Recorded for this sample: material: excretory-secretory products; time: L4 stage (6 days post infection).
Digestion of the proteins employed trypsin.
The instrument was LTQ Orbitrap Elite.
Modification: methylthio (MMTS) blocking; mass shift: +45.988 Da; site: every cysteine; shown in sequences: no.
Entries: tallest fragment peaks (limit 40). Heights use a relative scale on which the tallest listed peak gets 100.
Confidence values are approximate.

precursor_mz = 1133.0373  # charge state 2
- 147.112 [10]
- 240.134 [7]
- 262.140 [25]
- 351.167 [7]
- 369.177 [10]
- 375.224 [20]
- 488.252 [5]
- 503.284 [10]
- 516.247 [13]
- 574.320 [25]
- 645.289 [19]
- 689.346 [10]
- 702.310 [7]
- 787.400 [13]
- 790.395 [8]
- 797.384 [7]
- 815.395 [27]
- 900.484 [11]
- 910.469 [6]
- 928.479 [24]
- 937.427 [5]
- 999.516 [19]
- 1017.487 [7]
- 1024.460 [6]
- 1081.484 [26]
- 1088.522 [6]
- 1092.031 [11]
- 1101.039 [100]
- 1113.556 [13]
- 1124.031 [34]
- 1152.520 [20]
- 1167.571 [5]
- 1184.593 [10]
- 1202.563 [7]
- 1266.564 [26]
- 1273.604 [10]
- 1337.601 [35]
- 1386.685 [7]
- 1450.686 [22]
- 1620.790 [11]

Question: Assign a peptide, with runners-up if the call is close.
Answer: [Gln->pyro-Glu]-QKEFEGLLANAGSM[Oxidation]TDAQIDK (0.99)

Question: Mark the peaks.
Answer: 1101.04 [prec-64^2], 1337.60 [y13], 1124.03 [prec-18^2], 815.40 [b7], 1266.56 [y12], 1081.48 [y10], 574.32 [y5], 262.14 [y2], 928.48 [b8], 1450.69 [y14], 375.22 [y3], 1152.52 [y11], 999.52 [b9], 645.29 [b5], 787.40 [a7], 516.25 [b4], 1113.56 [b10], 900.48 [a8], 1620.79 [y16], 503.28 [y4], 369.18 [b3], 1184.59 [b11], 147.11 [y1], 1273.60 [y13-64], 689.35 [y6], 790.40 [y7], 1017.49 [y10-64], 1202.56 [y12-64], 1386.69 [y14-64], 351.17 [b3-18], 240.13 [b2], 702.31 [b6], 797.38 [b7-18], 1024.46 [y9], 1088.52 [y11-64], 910.47 [b8-18], 1167.57 [b11-17], 488.25 [a4], 937.43 [y8]